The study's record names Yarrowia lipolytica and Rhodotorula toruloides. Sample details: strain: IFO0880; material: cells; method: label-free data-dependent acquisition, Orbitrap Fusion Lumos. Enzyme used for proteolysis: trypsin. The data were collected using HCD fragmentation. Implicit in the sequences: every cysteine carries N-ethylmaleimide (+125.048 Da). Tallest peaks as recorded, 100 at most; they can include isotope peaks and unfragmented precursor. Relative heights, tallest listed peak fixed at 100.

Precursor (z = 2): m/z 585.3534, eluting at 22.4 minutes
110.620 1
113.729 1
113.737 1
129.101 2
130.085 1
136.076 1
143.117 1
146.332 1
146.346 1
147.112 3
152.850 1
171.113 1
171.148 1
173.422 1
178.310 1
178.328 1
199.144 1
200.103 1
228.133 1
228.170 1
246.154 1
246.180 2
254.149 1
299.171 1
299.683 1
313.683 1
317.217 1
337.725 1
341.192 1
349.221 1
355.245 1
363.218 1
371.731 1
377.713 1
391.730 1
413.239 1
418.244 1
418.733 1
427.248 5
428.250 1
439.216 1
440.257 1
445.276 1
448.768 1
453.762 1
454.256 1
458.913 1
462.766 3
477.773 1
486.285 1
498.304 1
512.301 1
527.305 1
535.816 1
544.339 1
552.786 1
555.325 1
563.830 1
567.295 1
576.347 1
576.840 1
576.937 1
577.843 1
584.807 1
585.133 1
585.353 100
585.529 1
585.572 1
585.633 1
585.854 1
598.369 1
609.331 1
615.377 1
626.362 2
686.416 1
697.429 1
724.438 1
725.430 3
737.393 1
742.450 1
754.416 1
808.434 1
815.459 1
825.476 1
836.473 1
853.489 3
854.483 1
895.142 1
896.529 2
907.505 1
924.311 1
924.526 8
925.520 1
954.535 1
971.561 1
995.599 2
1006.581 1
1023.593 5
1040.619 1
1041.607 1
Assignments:
y1 +K: 147.112
y2 +V: 246.180
y3 +A: 317.217
y4 +Q: 445.276
y5 +V: 544.339
y6 +A: 615.377
y7 +A: 686.416
y8 +E: 815.459
y9 +R: 971.561
y9(2+): 486.285
y10(2+) +V: 535.816
b2 +VV: 199.144
b3 +R: 355.245
b5 +EA: 555.325
b6 +A: 626.362
b6(2+): 313.683
b7 +V: 725.430
b7(2+): 363.218
b8 +Q: 853.489
b8(2+): 427.248
b9 +A: 924.526
b9(2+): 462.766
b10 +V: 1023.593
b10(2+): 512.301
y1-H2O: 129.101
y1-NH3: 130.085
y2-H2O: 228.170
y6-NH3(2+): 299.683
y9-NH3: 954.535
y9-NH3(2+): 477.773
y10-NH3(2+): 527.305
b6-NH3: 609.331
b8-H2O(2+): 418.244
b8-NH3(2+): 418.733
b9-NH3: 907.505
b9-H2O(2+): 453.762
b9-NH3(2+): 454.256
a2: 171.148
a6: 598.369
a9: 896.529
a10: 995.599
precursor-H2O(2+): 576.347
precursor-NH3(2+): 576.840
precursor(2+): 585.353
internal AV-CO: 143.117
internal AV: 171.113
internal QA: 200.103
internal VQ: 228.133
internal AVQ: 299.171
Peptide call: VVREAAVQAVK (99%)
PTMs: none | Elemental formula: C51H92N16O15 | Calculated mass: 1168.6928 Da | Intensity explained: 92% | Precursor neutral mass: 1168.692 Da | Residues whose order the peaks leave open: none